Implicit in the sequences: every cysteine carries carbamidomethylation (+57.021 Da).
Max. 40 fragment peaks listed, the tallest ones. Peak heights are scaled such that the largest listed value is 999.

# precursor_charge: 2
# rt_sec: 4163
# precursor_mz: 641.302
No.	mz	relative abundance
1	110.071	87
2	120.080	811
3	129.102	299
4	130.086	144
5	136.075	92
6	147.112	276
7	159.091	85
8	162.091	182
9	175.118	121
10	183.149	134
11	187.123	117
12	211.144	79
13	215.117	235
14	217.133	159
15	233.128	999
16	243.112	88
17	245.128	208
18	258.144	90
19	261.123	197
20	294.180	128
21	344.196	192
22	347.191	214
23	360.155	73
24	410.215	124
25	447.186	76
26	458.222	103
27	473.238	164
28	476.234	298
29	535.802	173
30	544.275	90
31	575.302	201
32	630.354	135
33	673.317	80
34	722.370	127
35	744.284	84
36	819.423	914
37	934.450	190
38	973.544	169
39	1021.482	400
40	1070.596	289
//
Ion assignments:
147.112 → y(1) +K
347.191 → y(3) +AE
476.234 → y(4) +E
575.302 → y(5) +V
722.370 → y(6) +F
819.423 → y(7) +P
410.215 → y(7)²⁺
934.450 → y(8) +D
1021.482 → y(9) +S
261.123 → b(2) +[+42.0106]-AF
129.102 → y(1)-H2O
130.086 → y(1)-NH3
258.144 → y(2)-H2O
458.222 → y(4)-H2O
243.112 → b(2)-H2O
233.128 → a(2)
217.133 → int. PF-CO
245.128 → int. PF
344.196 → int. PFV
360.155 → int. DPF
447.186 → int. FSDP
473.238 → int. PFVE
544.275 → int. PFVEA
673.317 → int. PFVEAE
120.080 → immonium F
Suggested sequence: [+42.0106]-AFSDPFVEAEK
How sure: secure, 99%
Could also be: n/a
Mods: acetylation on the N-terminus; Chemical formula: C59H84N12O20; Calculated monoisotopic mass: 1280.5925 Da; Bonds covered: 8 of 10; Protein match: Heat shock 70 kDa protein 4 (HSPA4, P34932); Residues: 74-84; Species: Homo sapiens; Neutral mass: 1280.589 Da; Residues whose order the peaks leave open: A1-F2, A9-E10

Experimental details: In terms of species, the sample is from Homo sapiens. The sample: clinical group: histologically normal; time: adult; material: ovary; extract: SDS-PAGE gel protein fractionation; method: gel fractionation, LTQ Orbitrap Elite; fraction: 08. Proteolysis was carried out with trypsin. The technique used to fragment the peptides was HCD.